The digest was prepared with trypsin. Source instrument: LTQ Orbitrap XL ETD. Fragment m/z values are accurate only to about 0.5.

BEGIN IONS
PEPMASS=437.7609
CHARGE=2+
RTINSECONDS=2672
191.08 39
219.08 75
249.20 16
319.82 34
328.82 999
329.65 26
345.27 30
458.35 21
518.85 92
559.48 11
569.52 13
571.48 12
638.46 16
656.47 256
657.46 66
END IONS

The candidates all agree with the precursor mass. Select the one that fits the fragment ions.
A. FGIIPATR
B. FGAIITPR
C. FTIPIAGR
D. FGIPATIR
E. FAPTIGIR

Chosen: E (FAPTIGIR). Compare the matched b and y ions: 0 for A, 0 for B, 1 for C, 0 for D and 6 for E.

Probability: 99%
What each peak is: 328.82 (y6++), 656.47 (y6), 219.08 (b2), 657.46 (y6 isotope), 191.08 (a2), 319.82 (y6-H2O++), 345.27 (y3), 458.35 (y4), 638.46 (y6-H2O)